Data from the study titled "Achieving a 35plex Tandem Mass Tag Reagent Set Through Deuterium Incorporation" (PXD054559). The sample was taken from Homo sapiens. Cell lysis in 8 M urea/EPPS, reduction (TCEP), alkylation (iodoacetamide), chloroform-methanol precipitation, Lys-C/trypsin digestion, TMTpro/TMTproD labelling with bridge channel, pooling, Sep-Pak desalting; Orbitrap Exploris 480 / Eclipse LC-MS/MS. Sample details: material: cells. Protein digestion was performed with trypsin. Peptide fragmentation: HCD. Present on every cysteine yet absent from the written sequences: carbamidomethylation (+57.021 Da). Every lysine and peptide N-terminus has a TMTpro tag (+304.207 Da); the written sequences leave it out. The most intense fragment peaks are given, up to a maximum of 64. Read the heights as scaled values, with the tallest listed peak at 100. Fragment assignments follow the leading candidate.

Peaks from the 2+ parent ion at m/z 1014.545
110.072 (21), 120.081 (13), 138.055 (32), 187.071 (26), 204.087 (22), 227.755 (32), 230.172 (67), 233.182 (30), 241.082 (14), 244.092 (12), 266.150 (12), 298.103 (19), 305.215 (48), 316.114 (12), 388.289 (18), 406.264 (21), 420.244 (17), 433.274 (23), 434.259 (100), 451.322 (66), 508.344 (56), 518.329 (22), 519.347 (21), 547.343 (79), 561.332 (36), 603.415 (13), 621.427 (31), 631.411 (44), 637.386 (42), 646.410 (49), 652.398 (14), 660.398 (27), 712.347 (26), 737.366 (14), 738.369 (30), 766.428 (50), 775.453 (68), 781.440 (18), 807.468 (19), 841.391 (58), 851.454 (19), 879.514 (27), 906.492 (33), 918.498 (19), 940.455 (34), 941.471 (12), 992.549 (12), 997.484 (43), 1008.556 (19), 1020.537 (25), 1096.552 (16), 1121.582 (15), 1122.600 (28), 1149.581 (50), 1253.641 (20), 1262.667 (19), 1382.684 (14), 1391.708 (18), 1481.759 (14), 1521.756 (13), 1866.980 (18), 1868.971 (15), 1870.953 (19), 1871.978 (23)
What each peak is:
m/z 451.322: y1 +K
m/z 508.344: y2 +G
m/z 637.386: y3 +E
m/z 766.428: y4 +E
m/z 879.514: y5 +I
m/z 1008.556: y6 +E
m/z 1122.600: y7 +N
m/z 1253.641: y8 +M
m/z 1382.684: y9 +E
m/z 1481.759: y10 +V
m/z 434.259: b1 +E
m/z 547.343: b2 +I
m/z 646.410: b3 +V
m/z 775.453: b4 +E
m/z 906.492: b5 +M
m/z 1020.537: b6 +N
m/z 1149.581: b7 +E
m/z 1262.667: b8 +I
m/z 1391.708: b9 +E
m/z 406.264: a1
m/z 519.347: a2
m/z 992.549: a6
m/z 1121.582: a7
m/z 187.071: int EG
m/z 244.092: int NE
m/z 298.103: int EEG-H2O
m/z 316.114: int EEG
m/z 305.215: intact tag
Candidates:
- EIVEMNEIEEGK, 99%
Mods: only the fixed ones | Chemical formula: C75[13C]14H148N16[15N]4O30S | Intensity explained: 52% | Cleavages seen: 11 of 11 | Source protein: STE20-like serine/threonine-protein kinase (SLK, Q9H2G2) | Order not shown by the fragments: none